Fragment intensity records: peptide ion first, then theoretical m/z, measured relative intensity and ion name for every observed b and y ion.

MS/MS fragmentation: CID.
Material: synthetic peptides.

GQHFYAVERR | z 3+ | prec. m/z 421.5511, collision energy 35
mz[539.283]=100 [y8++]
mz[470.754]=26 [y7++]
mz[397.219]=20 [y6++]
mz[166.114]=5 [y2++]
mz[186.087]=5 [b2+]
mz[323.146]=3 [b3+]
mz[331.220]=3 [y2+]
mz[175.119]=2 [y1+]
mz[402.195]=2 [b7++]
mz[460.263]=1 [y3+]
mz[932.426]=1 [b8+]

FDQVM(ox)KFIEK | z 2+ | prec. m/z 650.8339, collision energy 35
mz[519.786]=100 [y8++]
mz[536.308]=50 [y4+]
mz[577.300]=50 [y9++]
mz[811.438]=50 [y6+]
mz[391.161]=43 [b3+]
mz[1025.512]=43 [b8+]
mz[1154.555]=43 [b9+]
mz[910.507]=36 [y7+]
mz[276.155]=29 [y2+]
mz[389.239]=21 [y3+]
mz[490.230]=21 [b4+]
mz[664.403]=21 [y5+]
mz[912.428]=21 [b7+]
mz[263.103]=14 [b2+]
mz[637.265]=14 [b5+]
mz[1038.565]=14 [y8+]
mz[765.360]=7 [b6+]

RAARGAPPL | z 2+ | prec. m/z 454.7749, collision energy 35
mz[326.207]=100 [y3+]
mz[229.155]=35 [y2+]
mz[389.228]=27 [b8++]
mz[583.342]=17 [b6+]
mz[752.441]=17 [y8+]
mz[292.175]=12 [b6++]
mz[340.701]=12 [b7++]
mz[228.146]=10 [b2+]
mz[397.245]=10 [y4+]
mz[256.656]=6 [b5++]
mz[681.404]=6 [y7+]
mz[299.183]=4 [b3+]
mz[376.724]=2 [y8++]

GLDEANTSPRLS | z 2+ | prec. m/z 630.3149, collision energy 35
mz[472.288]=100 [y4+]
mz[559.320]=63 [y5+]
mz[774.410]=45 [y7+]
mz[577.794]=33 [b11++]
mz[660.367]=31 [y6+]
mz[788.342]=30 [b8+]
mz[845.448]=25 [y8+]
mz[701.310]=17 [b7+]
mz[486.219]=15 [b5+]
mz[600.262]=14 [b6+]
mz[545.262]=12 [y10++]
mz[375.235]=9 [y3+]
mz[521.252]=9 [b10++]
mz[1041.496]=7 [b10+]
mz[415.182]=6 [b4+]
mz[601.804]=6 [y11++]
mz[974.490]=6 [y9+]
mz[1089.517]=6 [y10+]
mz[286.140]=5 [b3+]
mz[885.395]=3 [b9+]
mz[219.134]=1 [y2+]